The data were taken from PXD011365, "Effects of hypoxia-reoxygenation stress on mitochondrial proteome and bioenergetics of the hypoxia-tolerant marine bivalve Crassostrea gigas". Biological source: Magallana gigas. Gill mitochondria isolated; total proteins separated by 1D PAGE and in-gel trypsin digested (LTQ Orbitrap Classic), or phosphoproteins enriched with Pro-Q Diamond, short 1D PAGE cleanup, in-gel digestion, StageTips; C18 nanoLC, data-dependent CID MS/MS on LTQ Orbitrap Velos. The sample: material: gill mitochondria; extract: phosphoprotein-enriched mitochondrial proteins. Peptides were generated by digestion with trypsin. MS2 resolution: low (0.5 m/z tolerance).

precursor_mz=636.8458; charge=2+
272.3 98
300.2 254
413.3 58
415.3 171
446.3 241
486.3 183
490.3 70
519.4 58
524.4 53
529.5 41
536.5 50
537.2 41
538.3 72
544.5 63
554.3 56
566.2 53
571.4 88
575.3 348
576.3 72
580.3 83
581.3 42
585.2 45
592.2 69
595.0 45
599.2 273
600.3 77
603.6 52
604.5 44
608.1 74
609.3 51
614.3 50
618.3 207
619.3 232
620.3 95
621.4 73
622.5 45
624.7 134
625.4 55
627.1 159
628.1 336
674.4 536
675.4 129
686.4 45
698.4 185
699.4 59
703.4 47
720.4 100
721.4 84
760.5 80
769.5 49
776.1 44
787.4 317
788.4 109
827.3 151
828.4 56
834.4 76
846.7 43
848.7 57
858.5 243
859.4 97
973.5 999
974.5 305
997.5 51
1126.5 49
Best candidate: LWDALVEGLEK (confidence 0.99)
Formula: C59H93N13O18
Cleavages seen: 9 of 10
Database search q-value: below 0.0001
Observed mass: 1271.677 Da
Residues whose order the peaks leave open: G8-L9
Identified fragments: 973.5 -> y9, 674.4 -> y6, 575.3 -> y5, 628.1 -> prec-H2O^2+, 787.4 -> y7, 974.5 -> y9 M+1, 599.2 -> b5, 300.2 -> b2, 858.5 -> y8, 446.3 -> y4, 698.4 -> b6, 486.3 -> b4, 415.3 -> b3, 827.3 -> b7, 675.4 -> y6 M+1, 788.4 -> y7 M+1, 272.3 -> a2, 859.4 -> y8 M+1, 571.4 -> a5 or y10-H2O^2+, 580.3 -> y10^2+, 600.3 -> b5 M+1, 576.3 -> y5 M+1, 699.4 -> b6 M+1, 828.4 -> b7 M+1, 997.5 -> b9, 1126.5 -> b10, 769.5 -> y7-H2O